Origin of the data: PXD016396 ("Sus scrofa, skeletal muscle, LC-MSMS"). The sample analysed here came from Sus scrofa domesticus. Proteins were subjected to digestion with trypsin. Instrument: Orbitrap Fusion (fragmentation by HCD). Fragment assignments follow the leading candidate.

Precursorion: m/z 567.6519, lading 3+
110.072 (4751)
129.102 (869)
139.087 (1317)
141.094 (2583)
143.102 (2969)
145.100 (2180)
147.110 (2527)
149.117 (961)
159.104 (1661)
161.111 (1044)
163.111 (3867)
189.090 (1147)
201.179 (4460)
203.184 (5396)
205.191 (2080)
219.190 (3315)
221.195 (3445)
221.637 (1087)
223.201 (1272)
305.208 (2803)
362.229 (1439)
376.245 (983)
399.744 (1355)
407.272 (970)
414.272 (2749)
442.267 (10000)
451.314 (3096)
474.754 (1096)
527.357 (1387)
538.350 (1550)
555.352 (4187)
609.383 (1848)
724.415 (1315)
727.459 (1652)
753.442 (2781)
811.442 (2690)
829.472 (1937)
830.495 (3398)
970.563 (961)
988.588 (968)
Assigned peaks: y_1 +K(itraq8) (451.314) | y_2 +S (538.350) | y_3 +A (609.383) | y_4 +D (724.415) | y_5 +S (811.442) | y_6^2+ +H (474.754) | b_1 +(itraq8)-H (442.267) | b_1^2+ (221.637) | b_2 +I (555.352) | b_4 +PT (753.442) | a_1 (414.272) | a_2 (527.357) | immonium H (110.072) | cleaved tag (305.208)
Peptide: (itraq8)-HIPTHSDASK(itraq8)
Est. probability: 99%
Modifications: an iTRAQ 8-plex tag on the N-terminus and an iTRAQ 8-plex tag on K10; Bond coverage: 8 of 9; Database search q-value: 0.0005; Taxon: Sus scrofa; Measured neutral mass: 1699.934 Da; Order not shown by the fragments: P3-T4